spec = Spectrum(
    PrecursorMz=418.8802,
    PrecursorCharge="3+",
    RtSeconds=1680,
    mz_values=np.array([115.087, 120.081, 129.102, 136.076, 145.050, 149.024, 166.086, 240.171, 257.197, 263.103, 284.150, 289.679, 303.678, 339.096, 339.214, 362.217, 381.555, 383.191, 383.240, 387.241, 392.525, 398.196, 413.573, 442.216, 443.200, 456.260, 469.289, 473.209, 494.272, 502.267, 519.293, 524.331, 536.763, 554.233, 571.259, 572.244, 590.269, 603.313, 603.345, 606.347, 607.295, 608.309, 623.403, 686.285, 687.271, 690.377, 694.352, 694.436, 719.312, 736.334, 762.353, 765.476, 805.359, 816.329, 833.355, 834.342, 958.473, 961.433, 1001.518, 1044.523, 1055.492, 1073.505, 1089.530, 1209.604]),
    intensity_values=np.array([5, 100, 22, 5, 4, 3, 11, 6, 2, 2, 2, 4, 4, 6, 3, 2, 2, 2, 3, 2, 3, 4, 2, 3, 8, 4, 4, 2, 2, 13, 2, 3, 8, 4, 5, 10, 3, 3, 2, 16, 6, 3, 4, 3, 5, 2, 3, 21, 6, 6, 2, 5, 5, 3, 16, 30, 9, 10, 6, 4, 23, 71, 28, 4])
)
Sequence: KKFDEGRNNF
How sure: 90%
Modifications: none
Formula: C55H83N17O17
Monoisotopic mass: 1253.6153 Da
Intensity explained: 44%
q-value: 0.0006
Protein: Protein disulfide-isomerase (P4HB, P07237)
Observed mass: 1253.619 Da
Residues the ladder does not order: F3-D4, G6-N9
Peak annotations: immonium F at 120.081, y7-NH3+ at 834.342, b2++ at 129.102, y7-H2O+ at 833.355, b4-NH3+ at 502.267, y1+ at 166.086, b8-NH3+ at 958.473, b9-NH3++ at 536.763, y6+ at 736.334, y6-NH3+ at 719.312, b2-NH3+ at 240.171, y5+ at 607.295, y5-NH3+ at 590.269, int. GRNN at 442.216, b2+ at 257.197, y2-NH3+ at 263.103, b4+ at 519.293, b3-NH3+ at 387.241
Probably mixed in: AAAVRHVL, charge 2, m/z 418.76; its peaks: b5+ at 469.289, y4+ at 524.331, b6+ at 606.347, y5+ at 623.403, y6+ at 694.436, y7+ at 765.476

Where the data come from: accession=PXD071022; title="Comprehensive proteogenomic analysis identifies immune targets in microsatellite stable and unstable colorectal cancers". Sample species: Homo sapiens. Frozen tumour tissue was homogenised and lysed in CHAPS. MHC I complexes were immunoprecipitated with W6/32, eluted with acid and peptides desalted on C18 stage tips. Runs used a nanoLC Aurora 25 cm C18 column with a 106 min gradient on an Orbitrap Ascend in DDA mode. Conditions of this sample: material: primary tumor tissue (colon); clinical group: colorectal adenocarcinoma; extract: HLA class I peptides (W6/32 immunoprecipitation). Prep note: protease digestion skipped. The instrument in this experiment was Orbitrap Ascend.